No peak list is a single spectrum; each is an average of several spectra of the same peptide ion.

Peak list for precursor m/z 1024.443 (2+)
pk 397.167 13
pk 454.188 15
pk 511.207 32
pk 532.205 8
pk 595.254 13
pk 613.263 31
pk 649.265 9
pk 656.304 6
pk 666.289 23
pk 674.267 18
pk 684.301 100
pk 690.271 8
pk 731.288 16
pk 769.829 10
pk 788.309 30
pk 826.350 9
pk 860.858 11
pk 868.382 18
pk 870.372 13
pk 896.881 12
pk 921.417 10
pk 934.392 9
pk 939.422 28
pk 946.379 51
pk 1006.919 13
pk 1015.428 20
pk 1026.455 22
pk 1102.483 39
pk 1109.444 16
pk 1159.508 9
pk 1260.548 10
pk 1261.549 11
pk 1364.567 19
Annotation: y4 at 397.17 | y5 at 454.19 | y6 at 511.21 | b6-18 at 595.25 | b6 at 613.26 | a7 at 656.30 | b7-18 at 666.29 | y7 at 674.27 | b7 at 684.30 | y8 at 731.29 | y9 at 788.31 | b9 at 868.38 | b10-18 at 921.42 | b10 at 939.42 | y11 at 946.38 | precursor-18^2 at 1015.43 | b11 at 1102.48 | y12 at 1109.44 | b12 at 1159.51 | b13 at 1260.55 | b13+i at 1261.55 | y15 at 1364.57
Proposed peptide: GPWGSQAPSAYGTGGYGGSAGY
Est. probability: 99%
Calculated monoisotopic mass: 2046.8708 Da; Explained intensity: 81%; Backbone bonds with an ion: 12 of 21; Residues whose order the peaks leave open: G1-Q6, P8-S9, S19-Y22

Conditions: The sample was obtained from Zea mays. Fragmentation = CID.